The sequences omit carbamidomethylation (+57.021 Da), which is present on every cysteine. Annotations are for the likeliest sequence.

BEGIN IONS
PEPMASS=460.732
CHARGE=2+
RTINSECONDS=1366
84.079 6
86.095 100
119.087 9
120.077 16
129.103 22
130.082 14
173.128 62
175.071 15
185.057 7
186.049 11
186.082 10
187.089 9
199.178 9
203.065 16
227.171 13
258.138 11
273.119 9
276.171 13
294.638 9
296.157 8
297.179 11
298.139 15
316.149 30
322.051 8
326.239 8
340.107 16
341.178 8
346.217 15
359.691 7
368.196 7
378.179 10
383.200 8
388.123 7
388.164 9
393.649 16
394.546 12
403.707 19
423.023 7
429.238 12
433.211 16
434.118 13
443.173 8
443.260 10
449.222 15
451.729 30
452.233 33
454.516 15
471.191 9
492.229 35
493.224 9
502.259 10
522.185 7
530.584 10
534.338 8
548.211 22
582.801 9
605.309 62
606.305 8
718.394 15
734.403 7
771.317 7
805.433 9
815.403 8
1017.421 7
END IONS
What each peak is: y3 +CAK at 378.179, y4 +N at 492.229, y5 +I at 605.309, y6 +L at 718.394, y7 +S at 805.433, b2 +DS at 203.065, b3 +L at 316.149, b4 +I at 429.238, y1-H2O at 129.103, b2-H2O at 185.057, b3-H2O at 298.139, a2 at 175.071, precursor-H2O++ at 451.729, internal INC at 388.164, imm L/I at 86.095, precursor-H2O++ M+1 at 452.233
Call: DSLINCAK
Chance of being right: 90%
Next best: none close
Formula: C37H65N11O14S
Calculated monoisotopic mass: 919.4433 Da
Intensity explained: 43%
Neutral mass: 919.449 Da
Order not fixed by the main ion series: C6-K8

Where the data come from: Sample: Morus alba. Morus alba cell suspension cultures were elicited with methyl-beta-cyclodextrin plus methyl jasmonate to study stilbene biosynthesis. Elicited and control cultures were sampled over a time course, and label-free proteomics was run at 24, 48 and 72 hours alongside RNA-seq used to reannotate the genome. Digested with trypsin. Recorded with CID fragmentation (instrument: 6550 iFunnel Q-TOF LC/MS).